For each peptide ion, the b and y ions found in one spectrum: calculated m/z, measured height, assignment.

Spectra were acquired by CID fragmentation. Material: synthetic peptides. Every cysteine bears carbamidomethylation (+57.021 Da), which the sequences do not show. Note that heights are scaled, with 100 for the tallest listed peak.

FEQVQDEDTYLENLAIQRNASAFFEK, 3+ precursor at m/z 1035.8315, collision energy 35
1301.625 (100) y22^2
1237.595 (97) y21^2
1351.159 (78) y23^2
1007.523 (70) y17^2
1115.561 (42) y19^2
925.992 (27) y16^2
1058.047 (20) y18^2
1180.082 (18) y20^2
804.928 (16) y14^2
1415.188 (16) y24^2
405.177 (15) b3
869.450 (13) y15^2
504.245 (9) b4
1415.670 (8) b24^2
632.304 (7) b5
655.846 (6) y11^2
691.365 (6) y12^2
747.331 (6) b6
913.441 (6) y8
747.907 (5) y13^2
799.398 (5) y7
876.373 (4) b7
1092.448 (4) b9
1154.048 (4) b19^2
599.304 (3) y10^2
728.361 (3) y6
991.400 (3) b8
1197.601 (3) y10
1255.511 (3) b10
1381.722 (3) y12
1480.191 (3) b25^2
1497.638 (3) b12
423.224 (2) y3
535.275 (2) y9^2
570.292 (2) y4
641.329 (2) y5
1069.542 (2) y9
1233.083 (2) b21^2
1342.135 (2) b23^2
1368.595 (2) b11
1724.765 (2) b14
1097.027 (1) b18^2
1189.567 (1) b20^2
1268.601 (1) b22^2
1310.685 (1) y11
1795.802 (1) b15

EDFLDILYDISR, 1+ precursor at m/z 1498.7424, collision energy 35
1254.673 (100) y10
879.493 (77) y7
1369.700 (13) y11
766.409 (6) y6
994.520 (5) y8
733.340 (3) b6
505.229 (2) b4
620.256 (2) b5
653.325 (2) y5
1107.604 (2) y9
1237.599 (2) b10
490.262 (1) y4
846.424 (1) b7

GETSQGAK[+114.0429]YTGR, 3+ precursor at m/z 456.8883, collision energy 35
591.797 (100) y10^2
496.251 (41) y4
369.698 (35) y5^2
437.207 (24) b8^2
541.273 (18) y9^2
187.071 (15) b2
333.188 (15) y3
433.728 (15) y7^2
497.757 (13) y8^2
560.231 (7) b6
232.140 (6) y2
405.217 (5) y6^2
288.119 (4) b3
631.268 (4) b7
248.629 (3) y4^2
503.210 (2) b5
518.738 (2) b9^2
569.262 (2) b10^2
375.151 (1) b4
738.389 (1) y5